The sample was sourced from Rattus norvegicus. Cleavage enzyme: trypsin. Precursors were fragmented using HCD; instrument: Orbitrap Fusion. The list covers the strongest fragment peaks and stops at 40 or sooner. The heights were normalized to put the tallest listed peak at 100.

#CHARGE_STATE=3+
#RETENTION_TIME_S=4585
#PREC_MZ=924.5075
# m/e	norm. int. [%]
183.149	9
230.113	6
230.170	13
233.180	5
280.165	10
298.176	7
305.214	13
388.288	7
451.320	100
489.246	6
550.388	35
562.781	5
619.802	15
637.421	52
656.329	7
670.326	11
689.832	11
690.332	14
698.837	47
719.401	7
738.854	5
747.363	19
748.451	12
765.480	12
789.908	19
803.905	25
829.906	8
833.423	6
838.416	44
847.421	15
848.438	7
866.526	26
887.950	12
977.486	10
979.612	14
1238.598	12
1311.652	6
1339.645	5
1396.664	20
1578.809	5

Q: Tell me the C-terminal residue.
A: Lysine (K)

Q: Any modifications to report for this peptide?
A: Yes - a TMTpro tag on the N-terminus and a TMTpro tag on K19.

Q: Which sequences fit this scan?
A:
- (tmtpro)-REEEEFNTGPLSVLTQSVK(tmtpro) 99%

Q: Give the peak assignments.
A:
230.113: internal TQ
280.165: internal PLS-H2O
298.176: internal PLS
305.214: tag ion
451.320: y1
489.246: b5 2+
550.388: y2
562.781: b6 2+
619.802: b7 2+
637.421: y3
670.326: b8 2+
689.832: b9-H2O 2+
690.332: b9-H2O 2+ 13C
698.837: b9 2+
719.401: b3
738.854: b10-NH3 2+
747.363: b10 2+
748.451: y4-NH3
765.480: y4
803.905: b11 2+
838.416: b12-H2O 2+
847.421: b12 2+
848.438: b4
866.526: y5
887.950: b13-H2O 2+
977.486: b5
979.612: y6
1238.598: b7
1311.652: a8
1339.645: b8
1396.664: b9

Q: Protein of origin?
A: snRNP core protein D2 (Snrpd2, A0ABK0LAP5), residues 19 to 37.

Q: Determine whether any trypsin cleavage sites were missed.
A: 1, after R1.

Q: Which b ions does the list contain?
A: b3, b4, b5, b6, b7, b8, b9, b10, b11 and b12.